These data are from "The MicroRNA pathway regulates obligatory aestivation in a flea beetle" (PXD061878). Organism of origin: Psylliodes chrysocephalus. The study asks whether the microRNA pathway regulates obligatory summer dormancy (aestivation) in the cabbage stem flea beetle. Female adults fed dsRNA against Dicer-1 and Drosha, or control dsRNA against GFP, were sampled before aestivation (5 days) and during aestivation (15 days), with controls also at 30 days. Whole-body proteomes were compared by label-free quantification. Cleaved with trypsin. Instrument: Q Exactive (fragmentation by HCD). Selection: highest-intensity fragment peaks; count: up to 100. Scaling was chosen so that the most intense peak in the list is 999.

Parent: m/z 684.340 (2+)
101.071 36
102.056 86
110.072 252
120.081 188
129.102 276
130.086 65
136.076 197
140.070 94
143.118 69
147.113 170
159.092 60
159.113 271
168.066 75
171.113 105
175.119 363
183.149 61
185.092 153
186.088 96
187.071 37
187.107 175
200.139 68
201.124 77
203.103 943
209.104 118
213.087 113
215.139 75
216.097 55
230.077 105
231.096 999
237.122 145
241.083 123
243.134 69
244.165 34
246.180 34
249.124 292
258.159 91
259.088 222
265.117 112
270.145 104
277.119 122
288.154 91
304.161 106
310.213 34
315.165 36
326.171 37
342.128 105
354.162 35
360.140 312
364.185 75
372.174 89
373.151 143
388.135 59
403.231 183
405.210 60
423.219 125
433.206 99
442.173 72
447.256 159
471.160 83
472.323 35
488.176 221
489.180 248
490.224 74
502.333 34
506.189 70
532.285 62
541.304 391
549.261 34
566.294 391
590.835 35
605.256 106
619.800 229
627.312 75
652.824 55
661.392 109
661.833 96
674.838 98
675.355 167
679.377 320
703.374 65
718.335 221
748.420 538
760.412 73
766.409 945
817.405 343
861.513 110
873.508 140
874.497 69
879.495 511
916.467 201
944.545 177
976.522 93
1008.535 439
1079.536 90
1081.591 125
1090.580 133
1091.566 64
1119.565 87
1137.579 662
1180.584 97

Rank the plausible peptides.
TEEELSLYVER
Confidence: firm, 99%

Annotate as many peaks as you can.
b(2) (231.096), y(6) (766.409), a(2) (203.103), y(9) (1137.579), y(7) (879.495), y(8) (1008.535), y(4) (566.294), y(1) (175.119), y(5) (679.377), b(3) (360.140), b(4) (489.180), immonium Y (136.076), y(3) (403.231), b(2)-H2O (213.087), y(2) (304.161), b(3)-H2O (342.128), internal EEL (372.174), y(9)-H2O (1119.565), immonium E (102.056), internal LS (201.124), internal SLY (364.185), internal EL-CO (215.139), internal EL (243.134), internal EEE (388.135), y(4)-NH3 (549.261)

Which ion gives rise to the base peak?
m/z 231.096: b(2), the first 2 residues (TE), charge 1+.

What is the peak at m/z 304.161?
The identity of the m/z 304.161 peak is y(2): the last 2 residues (ER), charge 1+.

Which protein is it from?
KASH domain-containing protein (PSYICH_LOCUS12718, A0A9P0D983), residues 15590 to 15600.

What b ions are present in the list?
b2, b3 and b4.